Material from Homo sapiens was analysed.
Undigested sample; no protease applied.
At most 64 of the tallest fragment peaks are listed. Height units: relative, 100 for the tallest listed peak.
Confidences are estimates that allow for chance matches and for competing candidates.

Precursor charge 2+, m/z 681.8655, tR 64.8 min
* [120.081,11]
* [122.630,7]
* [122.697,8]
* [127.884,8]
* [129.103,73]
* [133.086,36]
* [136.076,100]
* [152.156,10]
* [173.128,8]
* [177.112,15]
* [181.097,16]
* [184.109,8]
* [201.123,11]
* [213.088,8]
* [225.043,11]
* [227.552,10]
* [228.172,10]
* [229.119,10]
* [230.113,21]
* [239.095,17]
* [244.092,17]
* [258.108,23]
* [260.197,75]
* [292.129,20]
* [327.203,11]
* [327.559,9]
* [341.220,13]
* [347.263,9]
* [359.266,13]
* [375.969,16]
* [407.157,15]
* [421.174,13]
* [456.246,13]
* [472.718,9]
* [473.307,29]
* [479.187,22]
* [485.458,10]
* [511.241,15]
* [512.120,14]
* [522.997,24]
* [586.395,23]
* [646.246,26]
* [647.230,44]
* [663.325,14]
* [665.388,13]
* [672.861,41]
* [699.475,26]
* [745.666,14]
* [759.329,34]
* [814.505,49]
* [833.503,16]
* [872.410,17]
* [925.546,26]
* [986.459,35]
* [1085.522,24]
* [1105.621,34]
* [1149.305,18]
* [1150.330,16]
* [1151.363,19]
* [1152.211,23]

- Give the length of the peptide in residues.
  A total of 11 residues.

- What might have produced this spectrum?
  #1 QEYQDLLNVKL (prob. 0.99)

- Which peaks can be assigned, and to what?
  260.197 y2, 359.266 y3, 473.307 y4, 586.395 y5, 699.475 y6, 814.505 y7, 1105.621 y9, 258.108 b2, 421.174 b3, 925.546 y8-17, 646.246 b5-18, 647.230 b5-17, 759.329 b6-18, 872.410 b7-18, 986.459 b8-18, 1085.522 b9-18, 230.113 a2, 672.861 precursor-18(2+), 201.123 DL-28 internal, 228.172 VK internal, 229.119 DL internal, 244.092 QD internal, 292.129 YQ internal, 327.203 LNV internal, 341.220 LLN internal, 407.157 YQD internal, 456.246 DLLN internal, 136.076 imm Y

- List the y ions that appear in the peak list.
  y2, y3, y4, y5, y6, y7 and y9.

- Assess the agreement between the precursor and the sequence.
  By calculation the m/z is 681.8668, which means an error of -1.9 ppm.

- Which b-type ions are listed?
  b2 and b3.